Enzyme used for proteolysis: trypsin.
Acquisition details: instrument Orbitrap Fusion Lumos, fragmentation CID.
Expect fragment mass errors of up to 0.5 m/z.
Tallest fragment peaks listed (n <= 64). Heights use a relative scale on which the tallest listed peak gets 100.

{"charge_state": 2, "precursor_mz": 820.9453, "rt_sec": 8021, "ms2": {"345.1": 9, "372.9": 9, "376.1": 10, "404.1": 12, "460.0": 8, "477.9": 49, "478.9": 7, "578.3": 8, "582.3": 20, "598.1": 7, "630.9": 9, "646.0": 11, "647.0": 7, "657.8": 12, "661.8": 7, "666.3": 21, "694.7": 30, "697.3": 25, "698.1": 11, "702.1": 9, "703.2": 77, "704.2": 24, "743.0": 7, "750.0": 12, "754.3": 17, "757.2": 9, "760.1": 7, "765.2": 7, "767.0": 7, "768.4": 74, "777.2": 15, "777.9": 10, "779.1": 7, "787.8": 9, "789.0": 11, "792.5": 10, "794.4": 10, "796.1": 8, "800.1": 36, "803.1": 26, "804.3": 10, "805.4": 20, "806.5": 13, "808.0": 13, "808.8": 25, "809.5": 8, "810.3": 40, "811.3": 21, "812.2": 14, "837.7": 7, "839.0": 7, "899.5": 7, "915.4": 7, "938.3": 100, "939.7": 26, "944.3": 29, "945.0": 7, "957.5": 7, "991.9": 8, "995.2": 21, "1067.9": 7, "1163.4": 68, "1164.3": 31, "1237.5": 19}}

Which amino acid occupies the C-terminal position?
That is serine (S).

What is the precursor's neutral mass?
With 1.00728 as the proton mass, (m/z − 1.00728) × 2 = 1639.876 Da.

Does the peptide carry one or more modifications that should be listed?
Yes, namely a TMT 6/10/11-plex tag on the N-terminus.

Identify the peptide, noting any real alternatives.
[TMT6plex]-SSPPVLQGPAPAGFS
Probability correct: 0.99

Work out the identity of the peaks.
477.9 [y5], 646.0 [y7], 703.2 [y8], 944.3 [y10], 1237.5 [y13], 404.1 [b2], 598.1 [b4], 697.3 [b5], 810.3 [b6], 938.3 [b7], 995.2 [b8], 1163.4 [b10], 460.0 [y5-H2O], 376.1 [a2], 478.9 [y5+i], 698.1 [b5+i], 704.2 [y8+i], 811.3 [b6+i], 1164.3 [b10+i]